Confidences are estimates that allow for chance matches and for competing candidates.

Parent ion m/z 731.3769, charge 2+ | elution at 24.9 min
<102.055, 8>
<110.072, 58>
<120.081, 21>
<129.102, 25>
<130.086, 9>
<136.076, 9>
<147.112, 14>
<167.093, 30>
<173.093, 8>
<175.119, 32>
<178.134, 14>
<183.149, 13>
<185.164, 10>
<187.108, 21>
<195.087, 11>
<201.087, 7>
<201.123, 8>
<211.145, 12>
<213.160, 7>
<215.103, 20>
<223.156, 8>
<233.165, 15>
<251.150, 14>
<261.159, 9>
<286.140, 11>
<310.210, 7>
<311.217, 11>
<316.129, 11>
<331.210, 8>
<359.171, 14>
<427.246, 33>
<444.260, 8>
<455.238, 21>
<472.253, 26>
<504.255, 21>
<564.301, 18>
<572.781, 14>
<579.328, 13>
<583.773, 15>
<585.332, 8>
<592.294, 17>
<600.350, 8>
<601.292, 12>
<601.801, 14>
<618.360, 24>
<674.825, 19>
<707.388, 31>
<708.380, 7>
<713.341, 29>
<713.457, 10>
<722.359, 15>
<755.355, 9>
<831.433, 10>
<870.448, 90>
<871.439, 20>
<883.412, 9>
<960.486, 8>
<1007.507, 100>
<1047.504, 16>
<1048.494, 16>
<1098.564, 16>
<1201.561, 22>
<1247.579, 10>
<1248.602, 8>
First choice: LFGHHYQFGSIR
Confidence: near certain, 99%
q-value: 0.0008
Protein's organism: Pseudoramibacter alactolyticus
Observed mass: 1460.739 Da
Order taken from the database: F8-I11
Peak annotations:
ion	m/z
imm(H)	110.072
imm(F)	120.081
imm(Y)	136.076
internal GH-CO	167.093
y1	175.119
internal GH	195.087
internal SI	201.123
a2	233.165
b2	261.159
a4	427.246
b4	455.238
y8++	504.255
a5	564.301
y9++	572.781
y5	579.328
b5	592.294
y10++	601.292
y11++	674.825
y6	707.388
prec-H2O++	722.359
b6	755.355
y7	870.448
b7	883.412
y8	1007.507

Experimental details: Species listed for the study: Anaerostipes caccae and Pseudoramibacter alactolyticus. Experimental condition: material: cells; time: mid-exponential phase. Digested with trypsin. Instrument: Q Exactive; fragmentation: HCD.